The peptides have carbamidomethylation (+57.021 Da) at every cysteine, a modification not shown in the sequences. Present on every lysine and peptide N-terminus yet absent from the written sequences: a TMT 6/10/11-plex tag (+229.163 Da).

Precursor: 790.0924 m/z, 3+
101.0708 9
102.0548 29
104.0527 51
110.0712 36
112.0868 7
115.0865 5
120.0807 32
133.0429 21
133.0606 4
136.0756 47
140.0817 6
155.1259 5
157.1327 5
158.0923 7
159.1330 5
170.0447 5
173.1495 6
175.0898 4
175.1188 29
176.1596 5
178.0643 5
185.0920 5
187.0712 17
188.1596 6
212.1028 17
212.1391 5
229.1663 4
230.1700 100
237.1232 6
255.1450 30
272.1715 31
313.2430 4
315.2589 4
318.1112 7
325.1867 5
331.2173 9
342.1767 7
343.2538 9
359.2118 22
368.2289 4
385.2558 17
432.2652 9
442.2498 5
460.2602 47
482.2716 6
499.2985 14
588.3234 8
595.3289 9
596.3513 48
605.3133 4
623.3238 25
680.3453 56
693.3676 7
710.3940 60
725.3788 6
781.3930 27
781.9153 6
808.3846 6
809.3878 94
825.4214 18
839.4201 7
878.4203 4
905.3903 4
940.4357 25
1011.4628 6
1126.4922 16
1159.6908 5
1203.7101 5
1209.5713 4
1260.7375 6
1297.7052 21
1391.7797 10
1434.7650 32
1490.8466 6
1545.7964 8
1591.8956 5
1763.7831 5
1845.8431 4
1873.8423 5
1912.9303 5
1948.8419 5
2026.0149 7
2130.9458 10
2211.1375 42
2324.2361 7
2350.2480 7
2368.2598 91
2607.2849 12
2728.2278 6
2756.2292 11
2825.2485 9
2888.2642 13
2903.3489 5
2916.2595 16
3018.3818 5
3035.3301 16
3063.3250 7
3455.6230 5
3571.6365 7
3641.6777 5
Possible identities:
1) LLCGKETMVTSTTEPSR	70%
2) LLCGKETMVTSTTESPR	20%
These differ by one swap of neighbours.
What each peak is under the best match: 175.1188 [y(1)+] | 878.4203 [y(8)+] | 1209.5713 [y(11)+] | 1912.9303 [y(15)+] | 2026.0149 [y(16)+] | 343.2538 [b(1)+] | 1159.6908 [b(6)+] | 1260.7375 [b(7)+] | 1391.7797 [b(8)+] | 1490.8466 [b(9)+] | 1591.8956 [b(10)+] | 158.0923 [y(1)-NH3+] | 342.1767 [y(3)-NH3+] | 315.2589 [a(1)+] | 2368.2598 [p+] | 102.0548 [E immonium] | 104.0527 [M immonium] | 112.0868 [R-NH3 immonium] | 133.0429 [C(cam) immonium] | 230.1700 [cleaved tag]

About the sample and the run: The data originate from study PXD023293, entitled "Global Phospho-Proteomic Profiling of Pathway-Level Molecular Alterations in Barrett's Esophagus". Species of origin: Homo sapiens. Conditions of this sample: material: esophageal biopsy; multiplexed: Barrett's esophagus, paired adjacent normal and non-Barrett's control biopsies. Cleavage enzyme: trypsin. Instrument used: Q Exactive HF-X. Multiply charged fragments may be listed at their singly charged m/z, since the data were charge-deconvoluted.